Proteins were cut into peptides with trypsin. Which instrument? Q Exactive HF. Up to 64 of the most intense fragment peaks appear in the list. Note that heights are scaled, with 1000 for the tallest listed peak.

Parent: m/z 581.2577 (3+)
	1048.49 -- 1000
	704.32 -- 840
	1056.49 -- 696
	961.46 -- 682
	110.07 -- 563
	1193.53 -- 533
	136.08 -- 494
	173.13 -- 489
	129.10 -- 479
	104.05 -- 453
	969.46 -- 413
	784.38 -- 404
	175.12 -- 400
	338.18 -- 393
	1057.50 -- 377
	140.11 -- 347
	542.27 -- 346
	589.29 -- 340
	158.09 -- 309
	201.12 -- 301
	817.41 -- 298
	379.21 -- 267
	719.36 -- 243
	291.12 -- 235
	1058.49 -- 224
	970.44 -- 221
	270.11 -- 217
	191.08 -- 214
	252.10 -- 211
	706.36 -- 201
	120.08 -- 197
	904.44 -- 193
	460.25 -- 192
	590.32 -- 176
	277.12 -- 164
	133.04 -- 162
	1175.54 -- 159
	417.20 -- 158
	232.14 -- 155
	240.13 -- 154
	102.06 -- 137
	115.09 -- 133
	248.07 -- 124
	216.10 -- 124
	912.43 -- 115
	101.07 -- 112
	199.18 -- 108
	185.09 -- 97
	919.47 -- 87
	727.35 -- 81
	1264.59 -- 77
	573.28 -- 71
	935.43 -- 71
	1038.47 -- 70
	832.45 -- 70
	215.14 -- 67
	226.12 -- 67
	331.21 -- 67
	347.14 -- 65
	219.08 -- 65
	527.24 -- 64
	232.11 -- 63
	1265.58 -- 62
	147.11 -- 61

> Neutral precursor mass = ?
By the relation M = (m/z − 1.00728) × 3, M is 1740.751 Da.

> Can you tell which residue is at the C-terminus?
R, arginine.

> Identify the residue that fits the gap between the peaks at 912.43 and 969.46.
Observed 57.03, residue mass 57.02, matched to glycine (G).

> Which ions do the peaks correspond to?
ion	m/z
y12	1056.49
imm(H)	110.07
imm(Y)	136.08
imm(M)	104.05
y11	969.46
y8	784.38
y1	175.12
y4	542.27
y1-NH3	158.09
y3	379.21
a2	191.08
imm(F)	120.08
imm(C(cam))	133.04
y13-H2O	1175.54
y10	912.43
y7	727.35
y14	1264.59
y12-H2O	1038.47
int(SC[+57.0215]V)	347.14
b2	219.08

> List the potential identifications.
MSC[+57.0215]VAHSGGAGGGAYGFR
Certainty: near certain
Probable co-eluting peptide: LSGSLDEEVGR [z=2] - b2 201.12, y2 232.14, y3 331.21, y4 460.25, y5 589.29, y6 704.32, y8 904.44, y9 961.46, y10 1048.49